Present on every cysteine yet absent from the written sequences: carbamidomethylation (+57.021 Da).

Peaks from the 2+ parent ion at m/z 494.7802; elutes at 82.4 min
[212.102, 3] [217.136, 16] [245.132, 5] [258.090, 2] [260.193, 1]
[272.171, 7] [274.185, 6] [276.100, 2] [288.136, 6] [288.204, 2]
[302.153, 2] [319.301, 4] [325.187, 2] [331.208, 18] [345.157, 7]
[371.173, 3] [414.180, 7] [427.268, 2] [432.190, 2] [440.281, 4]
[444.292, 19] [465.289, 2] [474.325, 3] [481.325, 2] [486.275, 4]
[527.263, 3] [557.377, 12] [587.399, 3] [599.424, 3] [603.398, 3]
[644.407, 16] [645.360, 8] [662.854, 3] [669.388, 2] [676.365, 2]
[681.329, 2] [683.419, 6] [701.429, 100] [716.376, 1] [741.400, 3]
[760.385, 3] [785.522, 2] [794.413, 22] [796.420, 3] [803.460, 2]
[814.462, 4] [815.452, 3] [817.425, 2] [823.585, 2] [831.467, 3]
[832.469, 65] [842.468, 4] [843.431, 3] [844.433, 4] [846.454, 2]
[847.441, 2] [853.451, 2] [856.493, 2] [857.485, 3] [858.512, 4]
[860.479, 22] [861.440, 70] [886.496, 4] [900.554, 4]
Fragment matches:
| m/z | ion |
|---|---|
| 258.090 | int MGS-H2O |
| 274.185 | y2 |
| 276.100 | int MGS |
| 288.136 | b2 |
| 331.208 | y3 |
| 345.157 | b3 |
| 414.180 | b4-H2O |
| 427.268 | y4-NH3 |
| 432.190 | b4 |
| 444.292 | y4 |
| 527.263 | b5-H2O |
| 557.377 | y5 |
| 644.407 | y6 |
| 683.419 | y7-H2O |
| 701.429 | y7 |
| 832.469 | y8 |
Peptide: [+43.0058]-LMGSILGVR
Est. probability: 90%
PTMs: carbamylation on the N-terminus
Error: -7.8 ppm
Share of listed intensity explained: 51%
Protein: Thyroid receptor-interacting protein 11 (TRIP11, Q15643)
Residues: 1805-1813
Protein's organism: Homo sapiens
Neutral mass: 987.546 Da

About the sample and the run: Taxonomy: Homo sapiens. Recorded for this sample: strain: BT-474; material: cultured breast cancer cells; extract: full proteome, hydrophilic strong anion exchange fractionation; fraction: 4. The proteins had been digested by trypsin. Precursor fragmentation: HCD.